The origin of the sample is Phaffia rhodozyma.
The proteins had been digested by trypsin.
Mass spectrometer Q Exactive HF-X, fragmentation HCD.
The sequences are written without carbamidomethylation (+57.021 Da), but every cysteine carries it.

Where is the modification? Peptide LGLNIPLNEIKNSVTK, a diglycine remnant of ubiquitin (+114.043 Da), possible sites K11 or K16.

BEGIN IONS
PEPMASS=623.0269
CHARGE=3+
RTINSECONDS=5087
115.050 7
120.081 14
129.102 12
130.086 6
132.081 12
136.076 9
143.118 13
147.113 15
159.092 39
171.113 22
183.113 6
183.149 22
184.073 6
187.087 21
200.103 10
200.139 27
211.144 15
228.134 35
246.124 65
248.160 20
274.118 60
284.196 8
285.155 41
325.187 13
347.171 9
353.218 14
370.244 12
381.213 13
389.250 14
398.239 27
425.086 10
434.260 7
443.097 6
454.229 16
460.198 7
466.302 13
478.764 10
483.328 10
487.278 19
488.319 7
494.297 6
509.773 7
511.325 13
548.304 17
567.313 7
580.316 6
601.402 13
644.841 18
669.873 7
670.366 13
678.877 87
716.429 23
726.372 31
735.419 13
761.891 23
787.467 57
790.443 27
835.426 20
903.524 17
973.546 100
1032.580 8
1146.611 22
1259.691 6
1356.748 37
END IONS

Result: site K11, LGLNIPLNEIK(+114.04)NSVTK. Localization to K11 is in line with y1 at 147.113, y2 at 248.160 and y4 at 434.260; localization to K16 is not.

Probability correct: 99%
Explained peaks:
y11++	678.877
int(GLN)	285.155
y11	1356.748
b4	398.239
y6	790.443
y9	1146.611
b2	171.113
y2	248.160
y7	903.524
y5	548.304
int(PLNE)	454.229
y1	147.113
y11-NH3++	670.366
a2	143.118
y12++	735.419
b4-NH3	381.213
int(NIP)	325.187
b5	511.325
a4	370.244
y1-H2O	129.102
a5	483.328
b3	284.196
y4	434.260
int(PLNEI)	567.313
y11-H2O++	669.873
b5-NH3	494.297
y1-NH3	130.086
y10	1259.691
Apparently also in the isolation window: SWWADLVGGKK/2 at m/z 623.83, with b2 274.118, y4 389.250, b3 460.198, y5 488.319, y6 601.402, y7 716.429, y8 787.467, y9 973.546